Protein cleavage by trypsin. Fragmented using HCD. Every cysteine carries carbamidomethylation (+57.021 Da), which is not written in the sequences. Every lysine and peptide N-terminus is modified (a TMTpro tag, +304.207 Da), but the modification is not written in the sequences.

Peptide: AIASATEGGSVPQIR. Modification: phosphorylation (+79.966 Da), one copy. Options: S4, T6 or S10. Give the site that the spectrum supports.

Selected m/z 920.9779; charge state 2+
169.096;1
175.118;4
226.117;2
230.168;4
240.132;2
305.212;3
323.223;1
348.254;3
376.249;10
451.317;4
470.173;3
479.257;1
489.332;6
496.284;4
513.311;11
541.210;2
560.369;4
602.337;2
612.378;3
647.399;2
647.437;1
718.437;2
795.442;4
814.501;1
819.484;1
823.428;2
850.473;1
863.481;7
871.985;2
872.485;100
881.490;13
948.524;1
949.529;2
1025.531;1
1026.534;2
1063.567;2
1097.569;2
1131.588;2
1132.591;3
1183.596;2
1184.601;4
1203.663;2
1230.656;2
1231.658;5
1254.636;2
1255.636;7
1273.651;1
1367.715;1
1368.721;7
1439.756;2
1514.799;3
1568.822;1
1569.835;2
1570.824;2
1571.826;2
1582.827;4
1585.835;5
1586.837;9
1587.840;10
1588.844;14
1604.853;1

Ion(s) b(6) at 819.484 and b(7) at 948.524: match for S10, no match for T6. Ion evidence (b(4) at 647.399, b(5) at 718.437 and b(7) at 948.524) fits S10, not S4. It sits on S10: AIASATEGGS(+79.97)VPQIR.

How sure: almost certain
Assigned peaks:
175.118,y(1)
305.212,tag ion
348.254,a(1)
376.249,b(1)
489.332,b(2)
496.284,y(4)-NH3
513.311,y(4)
560.369,b(3)
612.378,y(5)
647.399,b(4)
718.437,b(5)
795.442,y(8)-H3PO4
819.484,b(6)
871.985,precursor-H3PO4²⁺
948.524,b(7)
949.529,b(7) M+1
1025.531,y(10)-H3PO4
1131.588,b(10)-H3PO4
1183.596,y(12)-H3PO4
1230.656,b(11)-H3PO4
1254.636,y(13)-H3PO4
1367.715,y(14)-H3PO4